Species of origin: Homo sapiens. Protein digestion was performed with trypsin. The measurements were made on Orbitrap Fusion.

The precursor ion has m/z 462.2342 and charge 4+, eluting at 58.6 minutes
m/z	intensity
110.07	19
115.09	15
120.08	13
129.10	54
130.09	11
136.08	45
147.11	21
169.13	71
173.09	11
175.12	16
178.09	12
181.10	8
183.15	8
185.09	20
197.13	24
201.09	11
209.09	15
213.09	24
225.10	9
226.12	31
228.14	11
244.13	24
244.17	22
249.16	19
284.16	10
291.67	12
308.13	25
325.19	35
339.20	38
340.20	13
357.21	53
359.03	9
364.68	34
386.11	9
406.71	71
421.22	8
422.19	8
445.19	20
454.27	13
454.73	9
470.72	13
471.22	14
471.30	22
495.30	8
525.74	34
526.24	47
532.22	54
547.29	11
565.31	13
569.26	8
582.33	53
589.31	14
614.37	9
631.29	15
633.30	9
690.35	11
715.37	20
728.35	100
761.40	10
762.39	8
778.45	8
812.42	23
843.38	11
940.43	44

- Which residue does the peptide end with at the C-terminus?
  It is lysine (K).

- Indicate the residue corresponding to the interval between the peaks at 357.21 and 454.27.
  Observed 97.06, residue mass 97.05, matched to proline (P).

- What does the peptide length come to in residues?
  The peptide has 16 residues.

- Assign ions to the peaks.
  H immonium (110.07) | y1-H2O (129.10) | y1-NH3 (130.09) | y1 (147.11) | internal-PV-CO (169.13) | internal-PD-CO (185.09) | internal-PV (197.13) | internal-PD (213.09) | internal-SH (225.10) | b2-H2O (226.12) | internal-VQ (228.14) | b2 (244.13) | internal-PVS (284.16) | b5(2+) (291.67) | y2 (308.13) | internal-QPV (325.19) | b3-H2O (339.20) | b6(2+) (340.20) | b3 (357.21) | y6(2+) (364.68) | internal-SHC[Carboxymethyl] (386.11) | internal-PVSH (421.22) | y7(2+) (422.19) | y3 (445.19) | b4 (454.27) | y8(2+) (470.72) | y8(2+) isotope (471.22) | y9-H2O(2+) (525.74) | y9-NH3(2+) (526.24) | y4 (532.22) | b5-NH3 (565.31) | b5 (582.33) | y5 (631.29) | internal-PDPVSH (633.30) | y6 (728.35) | b14-NH3(2+) (761.40) | b7 (778.45) | y7 (843.38) | y8 (940.43)

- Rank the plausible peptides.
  {"DKLPQPVQPDPVSHC[Carboxymethyl]K": "99%"}

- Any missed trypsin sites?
  After K2; 1 in total.

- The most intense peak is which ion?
  The peak at m/z 728.35 is assigned to y6, which represents the last 6 residues (PVSHCK), charge 1+.

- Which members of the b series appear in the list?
  b2, b3, b4, b5, b6 and b7.